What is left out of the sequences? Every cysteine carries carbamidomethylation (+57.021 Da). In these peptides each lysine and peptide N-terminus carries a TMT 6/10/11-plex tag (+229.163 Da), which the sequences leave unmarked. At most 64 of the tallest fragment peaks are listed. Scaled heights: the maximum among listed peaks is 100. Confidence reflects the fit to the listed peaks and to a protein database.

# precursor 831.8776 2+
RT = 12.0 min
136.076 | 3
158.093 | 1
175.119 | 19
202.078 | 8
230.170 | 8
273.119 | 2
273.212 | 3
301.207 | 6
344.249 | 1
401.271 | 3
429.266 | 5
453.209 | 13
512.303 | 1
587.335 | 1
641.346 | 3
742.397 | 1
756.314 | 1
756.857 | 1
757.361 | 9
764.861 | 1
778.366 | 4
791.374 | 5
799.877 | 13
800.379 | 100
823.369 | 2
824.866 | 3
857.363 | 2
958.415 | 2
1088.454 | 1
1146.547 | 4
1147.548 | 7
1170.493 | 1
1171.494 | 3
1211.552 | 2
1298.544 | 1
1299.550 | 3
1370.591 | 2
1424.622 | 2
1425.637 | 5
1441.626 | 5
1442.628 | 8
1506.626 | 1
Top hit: AQM(+15.99)ETTTSDYDR
Match confidence: very strong, 99%
Monoisotopic mass: 1661.7406 Da; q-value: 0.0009; Observed mass: 1661.741 Da; Stretches of unproven order: M3-E4, T7-D9, Y10-D11
What each peak is: {"Imm-Y": 136.076, "y1-17": 158.093, "y1": 175.119, "cleaved tag": 230.170, "y2-17": 273.119, "a1": 273.212, "b1": 301.207, "a2": 401.271, "b2": 429.266, "y3": 453.209, "b3-64": 512.303, "b4-64": 641.346, "b5-64": 742.397, "y6": 756.314, "p-64^2+": 799.877, "p-17^2+": 823.369, "y7": 857.363, "y8": 958.415, "b9-64": 1146.547, "y10-64": 1170.493, "y11-64": 1298.544}

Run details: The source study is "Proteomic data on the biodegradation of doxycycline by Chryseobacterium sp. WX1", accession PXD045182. The sample was obtained from Chryseobacterium sp. P567. The sample: strain: WX1; material: cells; time: 24 h; medium: doxycycline degradation medium. The sample was digested using trypsin. Instrument: Orbitrap Exploris 480; fragmentation: HCD.